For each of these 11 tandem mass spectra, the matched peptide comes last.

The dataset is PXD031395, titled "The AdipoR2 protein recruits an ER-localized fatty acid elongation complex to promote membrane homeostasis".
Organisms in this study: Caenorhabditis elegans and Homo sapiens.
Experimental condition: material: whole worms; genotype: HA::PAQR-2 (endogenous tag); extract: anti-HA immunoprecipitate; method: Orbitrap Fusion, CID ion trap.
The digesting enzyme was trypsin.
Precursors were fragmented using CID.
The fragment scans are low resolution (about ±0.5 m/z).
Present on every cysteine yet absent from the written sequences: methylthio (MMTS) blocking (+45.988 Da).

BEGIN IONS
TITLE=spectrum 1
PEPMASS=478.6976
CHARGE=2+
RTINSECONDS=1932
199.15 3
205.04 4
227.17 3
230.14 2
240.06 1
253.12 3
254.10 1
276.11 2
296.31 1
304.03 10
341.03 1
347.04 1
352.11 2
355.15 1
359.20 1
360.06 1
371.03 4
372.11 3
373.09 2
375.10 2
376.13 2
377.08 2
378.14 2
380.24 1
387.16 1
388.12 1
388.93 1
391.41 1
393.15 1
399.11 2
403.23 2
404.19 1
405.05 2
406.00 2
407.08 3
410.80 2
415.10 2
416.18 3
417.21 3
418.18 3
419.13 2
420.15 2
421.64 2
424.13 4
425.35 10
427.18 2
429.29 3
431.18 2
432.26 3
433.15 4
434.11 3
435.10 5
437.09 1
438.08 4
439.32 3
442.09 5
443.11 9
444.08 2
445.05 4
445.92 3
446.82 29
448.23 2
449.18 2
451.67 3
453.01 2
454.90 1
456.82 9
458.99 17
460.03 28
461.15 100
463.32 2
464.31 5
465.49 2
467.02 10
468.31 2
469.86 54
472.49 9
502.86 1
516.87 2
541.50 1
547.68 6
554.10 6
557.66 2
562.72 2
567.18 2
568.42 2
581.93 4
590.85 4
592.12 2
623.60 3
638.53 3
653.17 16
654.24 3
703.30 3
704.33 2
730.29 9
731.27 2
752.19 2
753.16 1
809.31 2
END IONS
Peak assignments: {"y4": 554.10, "y5": 653.17, "b2": 205.04, "b3": 304.03, "b4": 403.23, "y3-18": 407.08, "parent-18(2+)": 469.86, "y5 iso1": 654.24}
Peptide call: M[Oxidation]GVVECEK, 0.99
Share of listed intensity explained: 19% | Backbone bonds with an ion: 3 of 7 | Protein match: Peptidase M24 domain-containing protein (CELE_W08E12.7, Q9N5B3) | Stretches of unproven order: M1-G2, E5-K8

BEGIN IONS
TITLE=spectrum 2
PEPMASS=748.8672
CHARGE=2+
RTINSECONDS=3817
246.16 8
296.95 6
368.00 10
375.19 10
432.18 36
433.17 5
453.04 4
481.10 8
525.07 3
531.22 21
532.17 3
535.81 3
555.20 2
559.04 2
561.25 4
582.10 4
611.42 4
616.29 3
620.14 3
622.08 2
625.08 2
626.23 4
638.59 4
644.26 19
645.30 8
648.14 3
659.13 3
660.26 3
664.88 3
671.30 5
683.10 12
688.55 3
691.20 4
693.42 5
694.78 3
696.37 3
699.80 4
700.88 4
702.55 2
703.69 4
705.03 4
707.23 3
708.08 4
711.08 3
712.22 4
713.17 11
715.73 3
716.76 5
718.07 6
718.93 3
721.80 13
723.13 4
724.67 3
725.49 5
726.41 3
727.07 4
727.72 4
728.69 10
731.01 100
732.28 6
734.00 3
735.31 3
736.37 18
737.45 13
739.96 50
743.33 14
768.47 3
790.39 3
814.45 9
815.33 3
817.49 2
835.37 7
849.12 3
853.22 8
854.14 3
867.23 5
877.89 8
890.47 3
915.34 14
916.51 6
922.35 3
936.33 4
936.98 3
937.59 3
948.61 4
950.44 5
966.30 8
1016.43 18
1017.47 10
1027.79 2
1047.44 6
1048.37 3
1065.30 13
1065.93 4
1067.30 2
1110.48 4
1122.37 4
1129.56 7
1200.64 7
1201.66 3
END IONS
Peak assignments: {"y2": 246.16, "y3": 375.19, "y4": 432.18, "y5": 531.22, "y6": 644.26, "y7": 743.33, "y8": 814.45, "y9": 915.34, "y10": 1016.43, "y11": 1129.56, "y12": 1200.64, "b2": 296.95, "b3": 368.00, "b4": 481.10, "b5": 582.10, "b6": 683.10, "b8": 853.22, "b9": 966.30, "b10": 1065.30, "b11": 1122.37, "y6-18": 626.23, "b10-18": 1047.44, "a4": 453.04, "parent-18(2+)": 739.96, "y4 iso1": 433.17, "y5 iso1": 532.17, "y6 iso1": 645.30, "y8 iso1": 815.33, "b8 iso1": 854.14, "y9 iso1": 916.51, "y10 iso1": 1017.47, "b10-18 iso1": 1048.37, "y12 iso1": 1201.66}
Peptide call: CM[Oxidation]ALTTAVLVGEAR, 0.99
Share of listed intensity explained: 47% | Backbone bonds with an ion: 11 of 13 | Protein match: Probable methylmalonate-semialdehyde/malonate-semialdehyde dehydrogenase [acylating], mitochondrial (alh-8, P52713) | Stretches of unproven order: C1-M2, A13-R14

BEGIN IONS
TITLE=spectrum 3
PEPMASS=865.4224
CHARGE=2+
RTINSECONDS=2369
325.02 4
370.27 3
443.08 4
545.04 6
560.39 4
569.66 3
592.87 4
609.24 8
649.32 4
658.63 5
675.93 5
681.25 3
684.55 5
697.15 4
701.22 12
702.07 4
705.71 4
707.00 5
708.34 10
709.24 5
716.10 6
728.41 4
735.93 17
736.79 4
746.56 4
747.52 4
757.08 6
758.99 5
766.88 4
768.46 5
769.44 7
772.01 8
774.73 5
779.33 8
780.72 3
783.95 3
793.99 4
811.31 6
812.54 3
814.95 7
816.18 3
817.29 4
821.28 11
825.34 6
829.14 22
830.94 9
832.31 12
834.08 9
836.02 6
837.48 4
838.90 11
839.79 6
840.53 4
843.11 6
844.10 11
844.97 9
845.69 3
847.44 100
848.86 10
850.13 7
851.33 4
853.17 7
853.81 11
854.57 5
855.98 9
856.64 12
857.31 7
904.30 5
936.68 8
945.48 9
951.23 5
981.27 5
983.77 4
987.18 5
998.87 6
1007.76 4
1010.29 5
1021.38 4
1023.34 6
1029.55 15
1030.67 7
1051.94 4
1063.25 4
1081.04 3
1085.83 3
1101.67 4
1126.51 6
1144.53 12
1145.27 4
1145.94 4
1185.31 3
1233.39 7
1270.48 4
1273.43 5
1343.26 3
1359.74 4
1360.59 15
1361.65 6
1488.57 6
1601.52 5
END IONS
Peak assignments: {"y5": 708.34, "y6": 779.33, "y8": 1029.55, "y9": 1144.53, "y11": 1360.59, "y12": 1488.57, "b3": 370.27, "b6": 701.22, "y9-18": 1126.51, "y12-18(2+)": 735.93, "b7-17": 847.44, "parent-18(2+)": 856.64, "b6 iso1": 702.07, "y5 iso1": 709.24, "y8 iso1": 1030.67, "y11 iso1": 1361.65}
Peptide call: KIQSEDYSAYQIER, 0.99
Share of listed intensity explained: 33% | Backbone bonds with an ion: 6 of 13 | Protein match: Vitellogenin-2 (vit-2, P05690) | Stretches of unproven order: K1-I2, S4-E5, Y7-S8, Y10-R14

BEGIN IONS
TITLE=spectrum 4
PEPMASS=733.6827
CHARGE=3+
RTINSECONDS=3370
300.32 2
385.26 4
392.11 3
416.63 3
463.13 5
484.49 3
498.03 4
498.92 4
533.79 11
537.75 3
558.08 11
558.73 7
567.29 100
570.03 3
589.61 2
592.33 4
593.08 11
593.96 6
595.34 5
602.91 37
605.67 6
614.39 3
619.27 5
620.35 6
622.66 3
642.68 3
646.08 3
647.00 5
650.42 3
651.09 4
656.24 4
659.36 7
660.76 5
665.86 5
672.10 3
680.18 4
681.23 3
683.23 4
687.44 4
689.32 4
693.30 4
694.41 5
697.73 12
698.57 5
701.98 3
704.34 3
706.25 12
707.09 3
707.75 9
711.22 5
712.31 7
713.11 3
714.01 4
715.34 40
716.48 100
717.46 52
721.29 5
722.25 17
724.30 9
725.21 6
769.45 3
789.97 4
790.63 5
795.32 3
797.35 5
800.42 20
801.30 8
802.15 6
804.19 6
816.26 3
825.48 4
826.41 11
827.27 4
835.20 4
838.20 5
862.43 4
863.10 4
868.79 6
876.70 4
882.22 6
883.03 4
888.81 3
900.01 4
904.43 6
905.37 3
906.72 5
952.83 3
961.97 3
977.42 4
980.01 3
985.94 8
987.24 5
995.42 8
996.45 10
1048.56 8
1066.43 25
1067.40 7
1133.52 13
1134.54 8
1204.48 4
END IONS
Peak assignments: {"y5": 593.08, "y6": 706.25, "y10": 1133.52, "y10(2+)": 567.29, "y11": 1204.48, "y11(2+)": 602.91, "b3": 392.11, "b4": 463.13, "b9": 995.42, "b10": 1066.43, "b10(2+)": 533.79, "y6 iso1": 707.09, "b10 iso1": 1067.40, "y10 iso1": 1134.54}
Peptide call: DLYASM[Oxidation]GQIAPDSQIDAM[Oxidation]IK, 0.99
Share of listed intensity explained: 29% | Backbone bonds with an ion: 6 of 19 | Stretches of unproven order: D1-Y3, S5-I9, P11-Q14, D16-K20

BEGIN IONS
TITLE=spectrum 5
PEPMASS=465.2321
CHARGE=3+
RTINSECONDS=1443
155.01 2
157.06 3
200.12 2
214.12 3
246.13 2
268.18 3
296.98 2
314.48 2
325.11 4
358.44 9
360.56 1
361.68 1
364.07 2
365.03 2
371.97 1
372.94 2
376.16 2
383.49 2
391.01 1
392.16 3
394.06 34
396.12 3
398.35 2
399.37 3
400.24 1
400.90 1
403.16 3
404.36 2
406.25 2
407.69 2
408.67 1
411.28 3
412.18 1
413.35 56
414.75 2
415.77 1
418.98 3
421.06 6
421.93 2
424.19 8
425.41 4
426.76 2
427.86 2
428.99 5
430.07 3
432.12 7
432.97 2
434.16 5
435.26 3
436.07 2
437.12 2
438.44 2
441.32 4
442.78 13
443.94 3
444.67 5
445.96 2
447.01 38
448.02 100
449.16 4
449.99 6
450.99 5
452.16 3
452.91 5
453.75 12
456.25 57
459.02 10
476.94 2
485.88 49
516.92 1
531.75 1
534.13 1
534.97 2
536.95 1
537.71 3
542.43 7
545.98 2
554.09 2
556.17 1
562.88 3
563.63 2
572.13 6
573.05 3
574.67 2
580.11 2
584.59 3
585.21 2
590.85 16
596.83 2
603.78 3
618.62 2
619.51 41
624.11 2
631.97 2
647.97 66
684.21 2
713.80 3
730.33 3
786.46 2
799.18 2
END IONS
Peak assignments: {"y4": 376.16, "y8(2+)": 394.06, "y10(2+)": 485.88, "y12(2+)": 590.85, "y13(2+)": 619.51, "y13(3+)": 413.35, "y14(2+)": 647.97, "b5": 424.19}
Peptide call: VGGPLPSSAHDSGGR, 0.99
Share of listed intensity explained: 37% | Backbone bonds with an ion: 6 of 14 | Protein match: Basement membrane proteoglycan (unc-52, Q06561) | Stretches of unproven order: P4-L5, P6-S7, S8-D11, S12-R15

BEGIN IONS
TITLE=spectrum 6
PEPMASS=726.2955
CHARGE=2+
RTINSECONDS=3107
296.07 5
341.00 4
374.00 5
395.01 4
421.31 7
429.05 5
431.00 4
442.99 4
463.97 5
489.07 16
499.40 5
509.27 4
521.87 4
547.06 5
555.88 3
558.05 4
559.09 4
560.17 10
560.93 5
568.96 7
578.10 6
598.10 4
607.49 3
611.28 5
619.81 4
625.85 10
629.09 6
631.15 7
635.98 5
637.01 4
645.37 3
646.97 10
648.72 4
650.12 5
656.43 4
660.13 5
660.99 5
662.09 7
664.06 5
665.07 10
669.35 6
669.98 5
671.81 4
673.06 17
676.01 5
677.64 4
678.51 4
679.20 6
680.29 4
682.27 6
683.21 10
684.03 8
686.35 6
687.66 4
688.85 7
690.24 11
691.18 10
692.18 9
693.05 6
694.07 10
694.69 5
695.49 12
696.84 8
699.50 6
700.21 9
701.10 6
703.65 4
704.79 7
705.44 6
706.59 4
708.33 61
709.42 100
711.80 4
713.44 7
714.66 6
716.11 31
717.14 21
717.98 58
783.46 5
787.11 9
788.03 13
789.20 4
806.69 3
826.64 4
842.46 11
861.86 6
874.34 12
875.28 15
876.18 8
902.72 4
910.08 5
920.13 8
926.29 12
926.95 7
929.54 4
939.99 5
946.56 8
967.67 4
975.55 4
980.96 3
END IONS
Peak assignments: {"y2": 296.07, "y3": 395.01, "y4": 558.05, "y6": 716.11, "y7": 787.11, "y8": 874.34, "b5": 578.10, "b6": 665.07, "b3-18": 374.00, "b4-18": 489.07, "b5-18": 560.17, "b6-18": 646.97}
Peptide call: EFDDASAGTYVCK, 0.95
Share of listed intensity explained: 14% | Backbone bonds with an ion: 6 of 12 | Protein match: Basement membrane proteoglycan (unc-52, Q06561) | Stretches of unproven order: E1-A5, G8-T9, C12-K13

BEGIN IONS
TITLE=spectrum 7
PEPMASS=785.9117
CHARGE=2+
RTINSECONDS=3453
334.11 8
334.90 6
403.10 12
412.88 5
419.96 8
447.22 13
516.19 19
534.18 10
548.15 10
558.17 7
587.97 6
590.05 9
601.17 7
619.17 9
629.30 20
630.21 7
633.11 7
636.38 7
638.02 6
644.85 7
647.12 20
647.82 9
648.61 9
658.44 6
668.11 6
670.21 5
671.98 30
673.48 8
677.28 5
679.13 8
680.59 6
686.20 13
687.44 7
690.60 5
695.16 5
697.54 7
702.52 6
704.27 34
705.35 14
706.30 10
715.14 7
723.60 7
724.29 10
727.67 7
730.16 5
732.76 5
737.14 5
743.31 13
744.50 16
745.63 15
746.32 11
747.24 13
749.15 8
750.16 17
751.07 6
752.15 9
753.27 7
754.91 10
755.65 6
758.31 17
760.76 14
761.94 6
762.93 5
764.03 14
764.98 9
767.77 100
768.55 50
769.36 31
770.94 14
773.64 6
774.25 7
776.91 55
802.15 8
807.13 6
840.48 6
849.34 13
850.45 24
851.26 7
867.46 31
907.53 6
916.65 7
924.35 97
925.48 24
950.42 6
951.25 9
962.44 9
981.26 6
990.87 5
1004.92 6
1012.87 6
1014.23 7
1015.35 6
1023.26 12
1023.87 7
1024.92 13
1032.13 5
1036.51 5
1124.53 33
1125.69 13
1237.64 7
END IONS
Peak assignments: {"y4": 419.96, "y6": 590.05, "y10": 924.35, "y11": 1023.26, "y12": 1124.53, "y13": 1237.64, "b3": 334.11, "b4": 447.22, "b5": 548.15, "y4-17": 403.10, "a6 or y13(2+)": 619.17, "b6-18 or y7-18": 629.30, "y7 or b6": 647.12, "b7-18 or y8-18": 686.20, "y8 or b7": 704.27, "b8-18 or y9-18": 849.34, "y9 or b8": 867.46, "parent-18(2+)": 776.91, "y10 iso1": 925.48, "y12 iso1": 1125.69}
Peptide call: YGIITVGYGGAVDTGK, 0.99
Share of listed intensity explained: 34% | Backbone bonds with an ion: 6 of 15 | Protein match: C-type LECtin (hrg-11.2, Q19853) | Stretches of unproven order: Y1-I3, G7-G10, A11-V12, D13-K16

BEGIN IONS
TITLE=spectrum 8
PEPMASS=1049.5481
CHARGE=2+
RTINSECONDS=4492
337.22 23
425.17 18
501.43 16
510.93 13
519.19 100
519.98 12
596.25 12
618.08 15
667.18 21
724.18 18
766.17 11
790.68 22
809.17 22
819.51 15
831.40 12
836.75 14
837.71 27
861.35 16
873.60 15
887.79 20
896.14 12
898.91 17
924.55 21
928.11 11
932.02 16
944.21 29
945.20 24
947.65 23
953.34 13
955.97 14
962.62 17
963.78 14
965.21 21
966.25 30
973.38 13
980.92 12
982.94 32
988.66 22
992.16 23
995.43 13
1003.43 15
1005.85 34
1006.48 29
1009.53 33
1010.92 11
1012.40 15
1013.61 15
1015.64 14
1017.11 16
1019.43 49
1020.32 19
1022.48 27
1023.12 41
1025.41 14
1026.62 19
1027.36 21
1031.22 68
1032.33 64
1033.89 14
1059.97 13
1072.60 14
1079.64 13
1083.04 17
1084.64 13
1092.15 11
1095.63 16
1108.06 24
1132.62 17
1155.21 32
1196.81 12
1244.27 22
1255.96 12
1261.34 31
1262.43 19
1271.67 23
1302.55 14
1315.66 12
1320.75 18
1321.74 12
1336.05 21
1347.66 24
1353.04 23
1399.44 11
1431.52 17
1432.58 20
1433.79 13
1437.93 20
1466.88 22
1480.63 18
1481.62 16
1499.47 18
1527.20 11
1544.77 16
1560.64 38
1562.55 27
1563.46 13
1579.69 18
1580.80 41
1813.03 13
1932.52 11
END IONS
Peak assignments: {"y5": 519.19, "y6": 618.08, "y10": 1019.43, "y11": 1132.62, "y12": 1261.34, "y14": 1431.52, "y15": 1560.64, "b4": 425.17, "b6": 667.18, "b7": 724.18, "b10": 1079.64, "b14": 1480.63, "b15": 1579.69, "b8-18": 819.51, "b13-18": 1347.66, "y10 iso1": 1020.32, "y12 iso1": 1262.43, "b14 iso1": 1481.62}
Peptide call: LPTLLEGIEIDNGDVPSTSK, 0.99
Share of listed intensity explained: 22% | Backbone bonds with an ion: 9 of 19 | Protein match: Adiponectin receptor protein (paqr-2, Q9N536) | Stretches of unproven order: L1-L4, D11-D14, P16-K20

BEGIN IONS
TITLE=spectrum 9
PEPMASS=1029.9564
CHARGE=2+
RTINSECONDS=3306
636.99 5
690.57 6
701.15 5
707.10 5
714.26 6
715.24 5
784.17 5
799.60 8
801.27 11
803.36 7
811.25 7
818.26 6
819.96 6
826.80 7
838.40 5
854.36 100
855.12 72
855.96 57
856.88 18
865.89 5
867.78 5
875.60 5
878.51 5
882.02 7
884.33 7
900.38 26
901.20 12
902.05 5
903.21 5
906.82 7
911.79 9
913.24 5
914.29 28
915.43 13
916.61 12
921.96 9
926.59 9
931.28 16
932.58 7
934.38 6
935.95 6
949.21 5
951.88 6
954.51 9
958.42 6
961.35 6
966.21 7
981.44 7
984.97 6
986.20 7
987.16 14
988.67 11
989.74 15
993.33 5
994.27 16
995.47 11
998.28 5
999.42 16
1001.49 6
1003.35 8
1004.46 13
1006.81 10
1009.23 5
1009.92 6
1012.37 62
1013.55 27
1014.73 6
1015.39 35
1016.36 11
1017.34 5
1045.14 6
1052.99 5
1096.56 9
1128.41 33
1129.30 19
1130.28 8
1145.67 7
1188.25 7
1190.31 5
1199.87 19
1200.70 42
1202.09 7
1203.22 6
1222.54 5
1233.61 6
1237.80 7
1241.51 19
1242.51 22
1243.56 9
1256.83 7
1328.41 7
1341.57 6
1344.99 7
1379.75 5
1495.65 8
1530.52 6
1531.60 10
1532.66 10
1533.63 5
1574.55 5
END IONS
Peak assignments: {"y7": 914.29, "y8": 1015.39, "y9": 1128.41, "y10": 1241.51, "y15(2+)": 921.96, "b7": 818.26, "b8": 931.28, "y8-17": 998.28, "b6-18": 701.15, "b7-17": 801.27, "b11-18": 1242.51, "y7 iso1": 915.43, "y8 iso1": 1016.36, "y9 iso1": 1129.30, "b11-18 iso1": 1243.56}
Peptide call: TDMENQVIITDYAQM[Oxidation]DR, 0.90
Share of listed intensity explained: 20% | Backbone bonds with an ion: 5 of 16 | Protein match: T-complex protein 1 subunit delta (cct-4, P47208) | Stretches of unproven order: T1-D2, M3-V7, D11-R17

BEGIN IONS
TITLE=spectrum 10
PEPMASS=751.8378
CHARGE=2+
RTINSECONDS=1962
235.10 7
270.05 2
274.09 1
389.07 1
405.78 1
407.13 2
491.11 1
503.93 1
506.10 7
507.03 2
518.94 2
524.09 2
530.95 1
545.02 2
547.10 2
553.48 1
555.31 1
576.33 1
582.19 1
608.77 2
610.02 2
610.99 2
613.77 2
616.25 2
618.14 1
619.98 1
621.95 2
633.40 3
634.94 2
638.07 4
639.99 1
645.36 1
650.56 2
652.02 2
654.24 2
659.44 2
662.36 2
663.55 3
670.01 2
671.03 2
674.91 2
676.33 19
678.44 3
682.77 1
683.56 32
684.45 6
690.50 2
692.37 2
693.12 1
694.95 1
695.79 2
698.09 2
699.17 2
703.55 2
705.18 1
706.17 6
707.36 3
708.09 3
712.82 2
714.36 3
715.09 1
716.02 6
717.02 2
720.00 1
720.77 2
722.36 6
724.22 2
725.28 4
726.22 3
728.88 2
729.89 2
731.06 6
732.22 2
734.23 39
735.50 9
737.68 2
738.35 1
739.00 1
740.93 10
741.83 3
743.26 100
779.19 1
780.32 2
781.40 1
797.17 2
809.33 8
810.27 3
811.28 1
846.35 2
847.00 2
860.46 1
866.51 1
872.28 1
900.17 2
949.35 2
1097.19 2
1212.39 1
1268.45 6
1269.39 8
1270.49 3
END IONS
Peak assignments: {"y7": 706.17, "y13": 1268.45, "y14(2+)": 683.56, "b2": 235.10, "b8": 797.17, "y7 iso1": 707.36}
Peptide call: HPGDFGADAQGAMTK, 0.99
Share of listed intensity explained: 13% | Backbone bonds with an ion: 3 of 14 | Protein match: Myoglobin (MB, P68082) | Stretches of unproven order: G3-D8, A9-K15

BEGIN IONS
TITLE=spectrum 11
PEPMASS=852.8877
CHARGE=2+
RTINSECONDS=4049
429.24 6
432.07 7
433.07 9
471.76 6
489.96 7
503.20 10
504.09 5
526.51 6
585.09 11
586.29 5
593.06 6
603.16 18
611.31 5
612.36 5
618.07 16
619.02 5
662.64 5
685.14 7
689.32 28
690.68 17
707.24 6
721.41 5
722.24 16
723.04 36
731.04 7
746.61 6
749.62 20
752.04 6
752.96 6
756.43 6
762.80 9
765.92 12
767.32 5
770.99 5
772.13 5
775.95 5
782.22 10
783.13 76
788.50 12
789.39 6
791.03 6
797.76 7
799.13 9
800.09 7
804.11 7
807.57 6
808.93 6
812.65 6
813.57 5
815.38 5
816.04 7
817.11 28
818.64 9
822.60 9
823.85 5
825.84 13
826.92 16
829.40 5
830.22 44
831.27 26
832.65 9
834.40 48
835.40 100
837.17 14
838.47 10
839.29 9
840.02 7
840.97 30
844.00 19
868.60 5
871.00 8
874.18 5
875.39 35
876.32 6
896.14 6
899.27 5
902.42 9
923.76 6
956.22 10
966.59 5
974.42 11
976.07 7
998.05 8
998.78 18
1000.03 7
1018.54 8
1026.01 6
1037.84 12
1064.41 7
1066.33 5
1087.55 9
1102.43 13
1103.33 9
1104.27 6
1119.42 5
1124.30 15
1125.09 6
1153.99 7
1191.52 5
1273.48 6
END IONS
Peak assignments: {"y3": 432.07, "y4": 503.20, "y5": 618.07, "y6": 689.32, "y8": 875.39, "y9": 974.42, "y10": 1102.43, "y13(2+)": 723.04, "b4": 489.96, "b5": 603.16, "b7": 830.22, "b10": 1087.55, "b12": 1273.48, "b5-18": 585.09, "b8-18": 899.27, "y7 or y14-18(2+)": 788.50, "parent-18(2+)": 844.00, "y5 iso1": 619.02, "b7 iso1": 831.27, "y8 iso1": 876.32, "y10 iso1": 1103.33}
Peptide call: [Gln->pyro-Glu]-QCQTLQVSVADAEQR, 0.99
Share of listed intensity explained: 28% | Backbone bonds with an ion: 9 of 14 | Protein match: Keratin, type II cytoskeletal 4 (KRT4, P19013) | Stretches of unproven order: Q1-C2, Q3-T4, S8-V9, E13-R15